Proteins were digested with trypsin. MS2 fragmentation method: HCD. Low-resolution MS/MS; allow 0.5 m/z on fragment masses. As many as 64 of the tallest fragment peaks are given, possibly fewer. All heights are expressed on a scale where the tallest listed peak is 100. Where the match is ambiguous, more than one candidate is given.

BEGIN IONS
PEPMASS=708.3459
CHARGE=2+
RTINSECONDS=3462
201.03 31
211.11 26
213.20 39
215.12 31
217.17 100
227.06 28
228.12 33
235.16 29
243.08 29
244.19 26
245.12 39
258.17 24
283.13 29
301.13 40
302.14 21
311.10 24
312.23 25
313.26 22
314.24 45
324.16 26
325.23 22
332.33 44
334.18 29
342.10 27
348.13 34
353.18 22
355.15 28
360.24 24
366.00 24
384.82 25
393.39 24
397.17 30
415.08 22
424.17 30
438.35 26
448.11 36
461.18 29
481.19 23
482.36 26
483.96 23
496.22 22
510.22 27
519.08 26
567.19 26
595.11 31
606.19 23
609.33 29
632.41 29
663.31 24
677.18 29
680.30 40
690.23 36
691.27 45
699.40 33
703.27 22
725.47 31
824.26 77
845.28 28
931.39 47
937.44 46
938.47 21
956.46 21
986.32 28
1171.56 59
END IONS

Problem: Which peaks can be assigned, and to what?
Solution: a2 = 217.17, b2-H2O = 227.06, b2 = 245.12, b3-H2O = 314.24, y3-H2O = 342.10, y3 = 360.24, b4-H2O = 461.18, y5 = 606.19, y6 = 677.18, parent-H2O++ = 699.40, y7 = 824.26, y8 = 937.44, y8 isotope = 938.47, y10 = 1171.56

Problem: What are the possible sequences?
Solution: MISFIFAMDANR
Confidence: confident
Other contenders: nothing close

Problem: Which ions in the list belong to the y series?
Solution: y3, y5, y6, y7, y8 and y10.

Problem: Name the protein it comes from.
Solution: Dihydrofolate reductase (dfrA, P11045), residues 1 to 12.

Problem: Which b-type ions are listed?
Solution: b2.

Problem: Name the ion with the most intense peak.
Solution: m/z 217.17 = a2; the first 2 residues (MI), charge 1+, minus CO.